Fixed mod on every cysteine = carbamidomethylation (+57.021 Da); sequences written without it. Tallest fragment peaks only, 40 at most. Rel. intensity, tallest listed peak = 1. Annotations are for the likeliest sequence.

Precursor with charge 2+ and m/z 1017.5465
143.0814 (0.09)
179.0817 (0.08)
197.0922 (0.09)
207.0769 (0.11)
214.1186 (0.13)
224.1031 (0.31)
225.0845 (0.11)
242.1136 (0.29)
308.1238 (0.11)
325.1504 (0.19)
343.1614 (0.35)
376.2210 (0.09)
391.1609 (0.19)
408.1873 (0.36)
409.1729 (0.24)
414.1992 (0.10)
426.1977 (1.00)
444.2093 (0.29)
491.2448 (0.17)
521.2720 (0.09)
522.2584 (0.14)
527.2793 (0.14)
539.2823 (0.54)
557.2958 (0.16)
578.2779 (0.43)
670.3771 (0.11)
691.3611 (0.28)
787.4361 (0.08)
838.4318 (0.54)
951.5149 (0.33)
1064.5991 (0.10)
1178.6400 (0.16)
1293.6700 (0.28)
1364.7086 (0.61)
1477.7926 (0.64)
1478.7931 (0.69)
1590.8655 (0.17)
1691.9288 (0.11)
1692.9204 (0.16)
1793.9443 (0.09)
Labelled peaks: y3 376.2210, y4 491.2448, y5 578.2779, y6 691.3611, y7 838.4318, y8 951.5149, y9 1064.5991, y10 1178.6400, y11 1293.6700, y12 1364.7086, y13 1477.7926, y14 1590.8655, y15 1691.9288, b2 242.1136, b3 343.1614, b4 444.2093, b5 557.2958, b6 670.3771, b2-H2O 224.1031, b2-NH3 225.0845, b3-H2O 325.1504, b4-H2O 426.1977, b5-H2O 539.2823, a1 143.0814, a2 214.1186, int(IADN) 414.1992, y13 isotope 1478.7931, y15 isotope 1692.9204
Match: [Acetyl]-QATTIIADNIIFLSDQTK
Match confidence: 0.90
Other contenders: n/a
Formula: C90H148N22O31
Theoretical neutral mass: 2033.0681 Da
Precursor mass error: +5.1 ppm
Bond coverage: 14 of 17
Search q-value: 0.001
Protein: Single-stranded DNA-binding protein, mitochondrial (SSBP1, Q04837)
Position in protein: 128-145
Taxon: Homo sapiens
Measured neutral mass: 2033.078 Da
Order taken from the database: Q1-A2, Q16-K18

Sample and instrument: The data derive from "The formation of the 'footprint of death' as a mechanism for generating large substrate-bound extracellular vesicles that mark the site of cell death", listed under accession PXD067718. This sample is of Homo sapiens origin. Sample conditions: strain: A431; treatment: BH3-mimetic cocktail (ABT-737 plus S63845); dose: 2.5 µM ABT-737, 0.5 µM S63845. Peptides were produced with trypsin as the protease. Spectra were recorded on Orbitrap Eclipse using HCD fragmentation.